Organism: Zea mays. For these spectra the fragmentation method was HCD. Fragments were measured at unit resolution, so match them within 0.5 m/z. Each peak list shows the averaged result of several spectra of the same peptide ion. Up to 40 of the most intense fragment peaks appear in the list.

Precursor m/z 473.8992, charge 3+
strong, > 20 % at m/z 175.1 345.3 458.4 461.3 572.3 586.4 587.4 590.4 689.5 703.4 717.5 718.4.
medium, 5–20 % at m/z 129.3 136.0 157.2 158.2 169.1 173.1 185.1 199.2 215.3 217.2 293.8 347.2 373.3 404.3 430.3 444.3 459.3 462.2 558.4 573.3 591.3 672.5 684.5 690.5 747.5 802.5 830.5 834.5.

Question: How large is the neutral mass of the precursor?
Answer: 1418.676 Da, i.e. (m/z − 1.00728) × 3.

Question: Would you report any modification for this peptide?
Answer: Nope.

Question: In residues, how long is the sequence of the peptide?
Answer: Peptide length = 13 residues.

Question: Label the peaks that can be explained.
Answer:
m/z 175.1: y(1) +R
m/z 347.2: y(3) +GD
m/z 404.3: y(4) +G
m/z 461.3: y(5) +G
m/z 590.4: y(6) +E
m/z 703.4: y(7) +I
m/z 834.5: y(8) +M
m/z 345.3: b(3) +RGM
m/z 173.1: b(3)^2
m/z 458.4: b(4) +I
m/z 586.4: b(5) +Q
m/z 293.8: b(5)^2
m/z 717.5: b(6) +M
m/z 830.5: b(7) +I
m/z 157.2: y(1)-H2O
m/z 444.3: y(5)-NH3
m/z 572.3: y(6)-H2O
m/z 430.3: a(4)
m/z 558.4: a(5)
m/z 459.3: b(4) M+1
m/z 462.2: y(5) M+1
m/z 573.3: y(6)-H2O M+1
m/z 587.4: b(5) M+1
m/z 591.3: y(6) M+1
m/z 718.4: b(6) M+1

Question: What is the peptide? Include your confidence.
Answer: RGMIQMIEGGGDR, 99%

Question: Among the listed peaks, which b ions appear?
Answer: b3, b4, b5, b6 and b7.

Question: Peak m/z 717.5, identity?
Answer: The ion at m/z 717.5 is b(6), corresponding to the first 6 residues (RGMIQM), charge 1+.